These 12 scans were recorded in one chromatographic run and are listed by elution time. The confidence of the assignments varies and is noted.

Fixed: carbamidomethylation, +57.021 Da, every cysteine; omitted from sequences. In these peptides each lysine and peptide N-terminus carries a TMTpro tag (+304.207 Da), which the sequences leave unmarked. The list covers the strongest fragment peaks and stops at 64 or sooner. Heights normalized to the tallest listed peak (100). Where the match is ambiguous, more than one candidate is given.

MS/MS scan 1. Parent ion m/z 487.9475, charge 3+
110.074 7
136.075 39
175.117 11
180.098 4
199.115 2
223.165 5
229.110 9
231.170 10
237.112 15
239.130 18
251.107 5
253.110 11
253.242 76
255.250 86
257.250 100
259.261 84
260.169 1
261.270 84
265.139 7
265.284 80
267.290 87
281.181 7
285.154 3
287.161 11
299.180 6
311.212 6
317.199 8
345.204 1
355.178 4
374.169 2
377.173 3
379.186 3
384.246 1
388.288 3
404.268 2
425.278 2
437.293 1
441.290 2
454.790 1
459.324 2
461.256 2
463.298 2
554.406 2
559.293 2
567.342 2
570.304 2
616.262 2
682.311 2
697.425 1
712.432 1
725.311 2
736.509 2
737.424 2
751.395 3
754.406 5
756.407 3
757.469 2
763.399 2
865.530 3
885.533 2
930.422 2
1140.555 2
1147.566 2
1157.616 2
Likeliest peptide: unassigned

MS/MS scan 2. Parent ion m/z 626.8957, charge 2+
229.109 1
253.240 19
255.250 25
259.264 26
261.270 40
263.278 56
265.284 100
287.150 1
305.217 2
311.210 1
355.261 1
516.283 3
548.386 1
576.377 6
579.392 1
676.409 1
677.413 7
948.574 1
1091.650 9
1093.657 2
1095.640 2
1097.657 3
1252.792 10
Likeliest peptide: unassigned

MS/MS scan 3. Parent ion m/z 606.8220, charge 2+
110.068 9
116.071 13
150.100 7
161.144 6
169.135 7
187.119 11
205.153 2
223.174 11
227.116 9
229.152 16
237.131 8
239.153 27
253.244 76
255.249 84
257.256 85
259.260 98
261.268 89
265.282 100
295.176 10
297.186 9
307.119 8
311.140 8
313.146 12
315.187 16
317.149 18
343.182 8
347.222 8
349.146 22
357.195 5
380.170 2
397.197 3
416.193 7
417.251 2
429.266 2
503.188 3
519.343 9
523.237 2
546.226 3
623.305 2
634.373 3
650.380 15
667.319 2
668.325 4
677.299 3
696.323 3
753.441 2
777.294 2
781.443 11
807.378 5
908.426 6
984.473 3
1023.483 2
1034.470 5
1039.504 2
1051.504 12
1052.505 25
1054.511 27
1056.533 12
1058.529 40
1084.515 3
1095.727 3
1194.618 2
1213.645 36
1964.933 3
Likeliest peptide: unassigned

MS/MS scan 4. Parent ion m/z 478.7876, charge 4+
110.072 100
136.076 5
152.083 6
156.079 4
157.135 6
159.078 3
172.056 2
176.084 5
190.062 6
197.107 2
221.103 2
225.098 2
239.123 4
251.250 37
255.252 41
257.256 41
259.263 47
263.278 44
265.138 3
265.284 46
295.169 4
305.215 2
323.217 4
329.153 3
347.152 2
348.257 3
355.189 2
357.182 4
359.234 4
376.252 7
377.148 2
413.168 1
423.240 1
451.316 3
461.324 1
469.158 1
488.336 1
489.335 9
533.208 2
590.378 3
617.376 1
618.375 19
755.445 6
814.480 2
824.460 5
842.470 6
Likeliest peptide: ALEHSALAINHK
Reliability: tentative
Other possibilities: n/a
Fragment annotation:
110.072 100 imm H
136.076 5 unassigned
152.083 6 unassigned
156.079 4 unassigned
157.135 6 unassigned
159.078 3 unassigned
172.056 2 unassigned
176.084 5 unassigned
190.062 6 unassigned
197.107 2 unassigned
221.103 2 unassigned
225.098 2 unassigned
239.123 4 unassigned
251.250 37 unassigned
255.252 41 unassigned
257.256 41 unassigned
259.263 47 unassigned
263.278 44 unassigned
265.138 3 unassigned
265.284 46 unassigned
295.169 4 unassigned
305.215 2 cleaved tag
323.217 4 unassigned
329.153 3 unassigned
347.152 2 unassigned
348.257 3 a1+
355.189 2 unassigned
357.182 4 unassigned
359.234 4 unassigned
376.252 7 b1+
377.148 2 unassigned
413.168 1 unassigned
423.240 1 unassigned
451.316 3 y1+
461.324 1 unassigned
469.158 1 unassigned
488.336 1 unassigned
489.335 9 b2+
533.208 2 unassigned
590.378 3 a3+
617.376 1 unassigned
618.375 19 b3+
755.445 6 b4+
814.480 2 a5+
824.460 5 b5-H2O+
842.470 6 b5+

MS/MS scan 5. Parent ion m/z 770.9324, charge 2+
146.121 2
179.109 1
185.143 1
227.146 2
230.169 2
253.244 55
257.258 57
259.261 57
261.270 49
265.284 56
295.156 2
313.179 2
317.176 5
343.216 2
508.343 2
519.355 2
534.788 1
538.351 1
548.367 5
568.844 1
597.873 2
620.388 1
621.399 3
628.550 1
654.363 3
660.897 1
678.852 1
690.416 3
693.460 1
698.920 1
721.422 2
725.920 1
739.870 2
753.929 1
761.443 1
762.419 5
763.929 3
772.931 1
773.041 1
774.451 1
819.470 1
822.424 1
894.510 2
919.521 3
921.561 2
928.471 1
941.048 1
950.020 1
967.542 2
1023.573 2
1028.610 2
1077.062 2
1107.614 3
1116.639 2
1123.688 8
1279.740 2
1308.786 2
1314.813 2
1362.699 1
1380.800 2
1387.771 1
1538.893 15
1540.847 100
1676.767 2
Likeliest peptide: no confident match

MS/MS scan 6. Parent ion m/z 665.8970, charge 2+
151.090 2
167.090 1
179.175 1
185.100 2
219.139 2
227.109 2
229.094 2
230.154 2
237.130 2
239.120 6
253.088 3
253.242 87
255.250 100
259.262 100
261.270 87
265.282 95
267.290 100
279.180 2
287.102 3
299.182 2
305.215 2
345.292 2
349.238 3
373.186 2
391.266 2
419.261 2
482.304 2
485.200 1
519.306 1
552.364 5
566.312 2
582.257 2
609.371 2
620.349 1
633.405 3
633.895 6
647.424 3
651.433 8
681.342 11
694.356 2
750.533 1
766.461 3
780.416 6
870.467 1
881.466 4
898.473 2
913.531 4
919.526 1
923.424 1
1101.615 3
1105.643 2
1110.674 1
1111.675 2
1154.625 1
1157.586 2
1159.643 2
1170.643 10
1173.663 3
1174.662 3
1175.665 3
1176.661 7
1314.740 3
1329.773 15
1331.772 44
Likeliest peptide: not identified

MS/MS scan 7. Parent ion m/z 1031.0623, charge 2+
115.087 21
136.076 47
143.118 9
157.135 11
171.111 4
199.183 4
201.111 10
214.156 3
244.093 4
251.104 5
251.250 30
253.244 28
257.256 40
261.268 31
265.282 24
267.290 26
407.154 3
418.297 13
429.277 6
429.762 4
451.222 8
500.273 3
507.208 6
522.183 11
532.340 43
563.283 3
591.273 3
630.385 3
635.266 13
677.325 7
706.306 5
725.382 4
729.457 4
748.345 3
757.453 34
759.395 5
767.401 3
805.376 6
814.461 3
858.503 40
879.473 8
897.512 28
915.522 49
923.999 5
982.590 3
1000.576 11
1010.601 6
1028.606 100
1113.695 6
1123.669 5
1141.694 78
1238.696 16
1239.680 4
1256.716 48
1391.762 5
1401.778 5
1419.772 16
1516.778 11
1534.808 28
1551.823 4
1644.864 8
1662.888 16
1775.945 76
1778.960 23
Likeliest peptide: unidentified

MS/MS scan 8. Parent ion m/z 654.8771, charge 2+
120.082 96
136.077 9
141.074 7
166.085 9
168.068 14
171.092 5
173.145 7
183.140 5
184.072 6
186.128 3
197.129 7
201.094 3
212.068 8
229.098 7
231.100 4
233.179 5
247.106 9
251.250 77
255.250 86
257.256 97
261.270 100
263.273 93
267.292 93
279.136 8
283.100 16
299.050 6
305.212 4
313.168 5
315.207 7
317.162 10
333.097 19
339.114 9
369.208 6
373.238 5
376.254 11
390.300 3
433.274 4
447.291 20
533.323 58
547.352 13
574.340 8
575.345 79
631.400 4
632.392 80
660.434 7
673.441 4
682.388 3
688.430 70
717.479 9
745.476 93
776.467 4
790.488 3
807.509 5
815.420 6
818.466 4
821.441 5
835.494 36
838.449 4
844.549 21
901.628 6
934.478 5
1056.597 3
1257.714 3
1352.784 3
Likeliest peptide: no confident match

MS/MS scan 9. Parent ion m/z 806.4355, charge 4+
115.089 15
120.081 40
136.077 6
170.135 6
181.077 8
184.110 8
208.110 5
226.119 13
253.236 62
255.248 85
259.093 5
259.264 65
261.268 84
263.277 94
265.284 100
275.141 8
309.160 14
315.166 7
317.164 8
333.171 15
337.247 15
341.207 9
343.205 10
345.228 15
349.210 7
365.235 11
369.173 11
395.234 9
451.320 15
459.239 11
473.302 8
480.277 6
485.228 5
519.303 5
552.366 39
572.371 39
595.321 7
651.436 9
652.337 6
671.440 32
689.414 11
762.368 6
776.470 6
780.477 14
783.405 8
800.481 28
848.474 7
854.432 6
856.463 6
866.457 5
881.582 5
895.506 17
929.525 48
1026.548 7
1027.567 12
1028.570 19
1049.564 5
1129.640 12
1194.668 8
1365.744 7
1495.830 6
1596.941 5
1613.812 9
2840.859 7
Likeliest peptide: no confident match

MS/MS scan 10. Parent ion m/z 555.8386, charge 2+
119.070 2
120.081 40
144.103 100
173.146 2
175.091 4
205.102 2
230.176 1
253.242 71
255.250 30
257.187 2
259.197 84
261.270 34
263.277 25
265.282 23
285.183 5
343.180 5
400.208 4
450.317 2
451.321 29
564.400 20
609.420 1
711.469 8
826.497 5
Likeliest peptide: unknown

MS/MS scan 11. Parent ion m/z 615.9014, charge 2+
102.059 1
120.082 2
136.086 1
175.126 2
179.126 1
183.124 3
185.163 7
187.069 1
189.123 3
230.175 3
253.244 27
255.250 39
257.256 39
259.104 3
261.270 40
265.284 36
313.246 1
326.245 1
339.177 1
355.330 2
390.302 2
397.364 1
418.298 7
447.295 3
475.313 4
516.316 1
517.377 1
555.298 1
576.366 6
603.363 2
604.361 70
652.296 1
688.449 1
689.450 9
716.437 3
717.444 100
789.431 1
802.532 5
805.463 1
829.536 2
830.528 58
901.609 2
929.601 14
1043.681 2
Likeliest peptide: none found

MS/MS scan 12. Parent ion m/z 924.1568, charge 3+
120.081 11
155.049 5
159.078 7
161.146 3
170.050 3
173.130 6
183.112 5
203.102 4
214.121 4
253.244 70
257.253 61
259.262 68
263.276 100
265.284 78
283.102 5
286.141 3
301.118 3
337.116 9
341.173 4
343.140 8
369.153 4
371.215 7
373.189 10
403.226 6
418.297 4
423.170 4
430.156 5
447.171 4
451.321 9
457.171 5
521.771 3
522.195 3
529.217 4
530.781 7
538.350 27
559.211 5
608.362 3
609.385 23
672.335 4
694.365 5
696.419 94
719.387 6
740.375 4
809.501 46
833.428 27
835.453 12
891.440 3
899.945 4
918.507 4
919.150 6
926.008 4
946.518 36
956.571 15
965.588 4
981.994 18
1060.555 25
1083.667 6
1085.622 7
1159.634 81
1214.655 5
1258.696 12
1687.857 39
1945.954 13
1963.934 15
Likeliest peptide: no reliable match
Seems to contain ions of: LGEDNINVVEGNEQFISASK [z=3] - y1+ (451.32), y2+ (538.35), y3+ (609.39), y4+ (696.42), b4+ (719.39), y5+ (809.50), b5+ (833.43), b6+ (946.52), y6+ (956.57), b7+ (1060.56), b8+ (1159.63), b9+ (1258.70)

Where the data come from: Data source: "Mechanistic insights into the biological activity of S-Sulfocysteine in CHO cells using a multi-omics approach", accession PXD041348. Species sampled: Cricetulus griseus. Sample details: run type: fraction series; strain: CHO-K1 GS; material: cells; extract: tryptic peptides, high pH reversed-phase fraction; fraction: fraction 3. Proteins were proteolysed with trypsin. Data acquired on timsTOF Pro.